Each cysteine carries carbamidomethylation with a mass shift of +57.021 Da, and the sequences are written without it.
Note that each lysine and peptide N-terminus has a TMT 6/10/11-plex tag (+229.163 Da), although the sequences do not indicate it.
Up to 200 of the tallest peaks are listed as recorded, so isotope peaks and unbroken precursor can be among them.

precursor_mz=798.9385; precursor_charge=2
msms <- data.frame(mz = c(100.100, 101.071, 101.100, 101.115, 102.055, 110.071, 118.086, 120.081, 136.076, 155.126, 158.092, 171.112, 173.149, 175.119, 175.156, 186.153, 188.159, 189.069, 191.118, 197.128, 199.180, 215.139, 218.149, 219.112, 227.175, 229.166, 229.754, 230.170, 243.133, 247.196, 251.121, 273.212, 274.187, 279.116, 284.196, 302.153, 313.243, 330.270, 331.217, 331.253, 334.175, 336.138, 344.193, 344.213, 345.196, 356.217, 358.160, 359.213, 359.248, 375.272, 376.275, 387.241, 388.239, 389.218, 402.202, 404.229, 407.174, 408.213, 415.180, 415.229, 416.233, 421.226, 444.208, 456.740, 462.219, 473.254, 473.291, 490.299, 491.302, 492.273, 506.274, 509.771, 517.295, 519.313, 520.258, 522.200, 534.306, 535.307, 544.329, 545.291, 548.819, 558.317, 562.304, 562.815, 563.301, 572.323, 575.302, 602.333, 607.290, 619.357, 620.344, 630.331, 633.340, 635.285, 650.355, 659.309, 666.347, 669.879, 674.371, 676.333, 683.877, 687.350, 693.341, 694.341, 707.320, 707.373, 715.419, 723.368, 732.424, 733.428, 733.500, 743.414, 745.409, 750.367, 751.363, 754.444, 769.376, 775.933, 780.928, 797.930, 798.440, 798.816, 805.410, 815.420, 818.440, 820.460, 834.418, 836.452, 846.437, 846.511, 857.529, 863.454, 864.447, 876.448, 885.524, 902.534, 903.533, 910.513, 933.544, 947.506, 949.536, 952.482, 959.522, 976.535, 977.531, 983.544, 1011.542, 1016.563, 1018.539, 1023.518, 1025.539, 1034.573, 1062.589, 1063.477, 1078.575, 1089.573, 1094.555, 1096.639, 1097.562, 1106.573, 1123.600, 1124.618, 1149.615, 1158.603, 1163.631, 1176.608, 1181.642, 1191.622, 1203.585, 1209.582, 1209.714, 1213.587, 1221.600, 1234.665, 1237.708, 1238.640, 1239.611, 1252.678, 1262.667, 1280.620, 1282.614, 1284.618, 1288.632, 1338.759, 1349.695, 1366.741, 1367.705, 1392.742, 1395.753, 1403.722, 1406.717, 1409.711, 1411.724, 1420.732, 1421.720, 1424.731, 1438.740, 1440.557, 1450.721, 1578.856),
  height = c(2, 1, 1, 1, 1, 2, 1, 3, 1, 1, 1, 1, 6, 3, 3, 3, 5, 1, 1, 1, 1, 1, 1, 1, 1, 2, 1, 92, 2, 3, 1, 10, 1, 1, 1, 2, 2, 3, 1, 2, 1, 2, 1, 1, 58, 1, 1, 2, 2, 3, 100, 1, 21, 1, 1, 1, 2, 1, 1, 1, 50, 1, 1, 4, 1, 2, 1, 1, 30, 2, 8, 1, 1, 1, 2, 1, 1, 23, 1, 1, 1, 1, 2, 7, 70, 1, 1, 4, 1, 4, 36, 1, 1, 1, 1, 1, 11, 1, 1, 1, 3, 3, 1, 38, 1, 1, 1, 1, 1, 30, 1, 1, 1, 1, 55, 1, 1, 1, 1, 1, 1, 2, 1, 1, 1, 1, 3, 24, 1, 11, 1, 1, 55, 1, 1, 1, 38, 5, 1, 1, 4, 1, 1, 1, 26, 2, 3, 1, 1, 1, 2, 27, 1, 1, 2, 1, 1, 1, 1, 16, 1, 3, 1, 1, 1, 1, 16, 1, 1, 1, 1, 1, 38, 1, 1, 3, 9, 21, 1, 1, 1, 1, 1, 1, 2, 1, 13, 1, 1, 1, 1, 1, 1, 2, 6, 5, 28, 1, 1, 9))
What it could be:
  DAFMGLIEDK: near certain
Modifications: only the fixed ones
Mass error: -0.6 ppm
Intensity explained: 78%
Bonds covered: 9 of 9
Protein's organism: Staphylococcus aureus
Observed mass: 1595.862 Da
Residues the ladder does not order: none
Ion assignments: E immonium at 102.055, F immonium at 120.081, int(GL) at 171.112, int(MG) at 189.069, int(AF-CO) at 191.118, int(LI-CO) at 199.180, int(IE-CO) at 215.139, int(AF) at 219.112, int(LI) at 227.175, tag ion at 230.170, int(IE) at 243.133, int(FM-CO) at 251.121, int(FM) at 279.116, int(GLI) at 284.196, int(MGL) at 302.153, int(FMG) at 336.138, b1 at 345.196, int(LIE) at 356.217, int(IED) at 358.160, y1-NH3 at 359.248, y1 at 376.275, a2 at 388.239, int(AFMG) at 407.174, b2 at 416.233, y2-H2O at 473.291, y2 at 491.302, a3 at 535.307, b3-H2O at 545.291, b3 at 563.301, y3-H2O at 602.333, y3 at 620.344, a4 at 666.347, b4-H2O at 676.333, b4 at 694.341, y4-H2O at 715.419, a5 at 723.368, y4 at 733.428, b5 at 751.363, a6 at 836.452, b6-H2O at 846.437, y5 at 846.511, b6 at 864.447, y6-H2O at 885.524, y6 at 903.533, a7 at 949.536, b7-H2O at 959.522, b7 at 977.531, y7-H2O at 1016.563, y7 at 1034.573, a8 at 1078.575, b8 at 1106.573, y8-H2O at 1163.631, y8 at 1181.642, b9-H2O at 1203.585, b9 at 1221.600, y9-H2O at 1234.665, y9 at 1252.678

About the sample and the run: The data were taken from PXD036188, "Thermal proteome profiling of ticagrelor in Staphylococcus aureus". Source species: Staphylococcus aureus. Conditions of this sample: tmt mix: ticagrelor doses and temperatures (2D thermal proteome profiling). Digestion protease: trypsin. Run on Q Exactive.